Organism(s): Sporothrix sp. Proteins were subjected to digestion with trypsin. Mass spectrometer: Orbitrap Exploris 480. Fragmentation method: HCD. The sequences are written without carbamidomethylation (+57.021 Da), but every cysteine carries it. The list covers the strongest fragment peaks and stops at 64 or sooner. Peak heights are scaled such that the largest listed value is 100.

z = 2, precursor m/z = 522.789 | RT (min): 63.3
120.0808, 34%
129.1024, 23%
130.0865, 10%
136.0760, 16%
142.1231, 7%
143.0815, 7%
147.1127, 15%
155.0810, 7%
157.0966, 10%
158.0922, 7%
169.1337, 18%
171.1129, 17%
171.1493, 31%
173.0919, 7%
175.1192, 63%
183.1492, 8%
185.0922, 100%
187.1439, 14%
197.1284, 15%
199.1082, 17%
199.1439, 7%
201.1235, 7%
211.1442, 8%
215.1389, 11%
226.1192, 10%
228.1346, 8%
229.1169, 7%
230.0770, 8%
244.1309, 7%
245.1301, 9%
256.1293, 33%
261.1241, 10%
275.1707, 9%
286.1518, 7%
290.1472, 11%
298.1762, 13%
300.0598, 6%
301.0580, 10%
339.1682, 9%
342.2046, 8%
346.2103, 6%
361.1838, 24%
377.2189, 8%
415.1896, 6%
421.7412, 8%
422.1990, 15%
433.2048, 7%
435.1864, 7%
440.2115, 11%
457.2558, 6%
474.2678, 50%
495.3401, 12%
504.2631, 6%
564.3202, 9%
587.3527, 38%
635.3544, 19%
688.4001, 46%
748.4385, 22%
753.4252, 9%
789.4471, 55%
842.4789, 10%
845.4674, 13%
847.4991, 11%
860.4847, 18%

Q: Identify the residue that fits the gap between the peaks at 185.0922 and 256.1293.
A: The separation is 71.0371, consistent with alanine (A) at residue mass 71.0371.

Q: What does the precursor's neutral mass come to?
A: 1043.563 Da, i.e. (m/z − 1.00728) × 2.

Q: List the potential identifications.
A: (ac)-AAATTLIADR [0.99]

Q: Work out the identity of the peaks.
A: 143.08: int. AA, 155.08: int. AT-H2O, 157.10: a2+, 158.09: y1-NH3+, 173.09: int. AT, 175.12: y1+, 185.09: b2+, 187.14: int. TL-CO, 197.13: int. TL-H2O, 215.14: int. TL, 226.12: int. AAT-H2O, 228.13: a3+, 244.13: int. AAT, 256.13: b3+, 290.15: y2+, 339.17: b4-H2O+, 361.18: y3+, 421.74: y8-H2O++, 440.21: b5-H2O+, 457.26: y9-H2O++, 474.27: y4+, 587.35: y5+, 688.40: y6+, 789.45: y7+, 842.48: y8-H2O+, 860.48: y8+
Likely co-fragmented peptide: TPVLAAFAAGK, charge 2, m/z 523.31; its peaks: 147.11: y1+, 199.11: b2+, 275.17: y3+, 298.18: b3+, 346.21: y4+, 635.35: y7+, 748.44: y8+, 847.50: y9+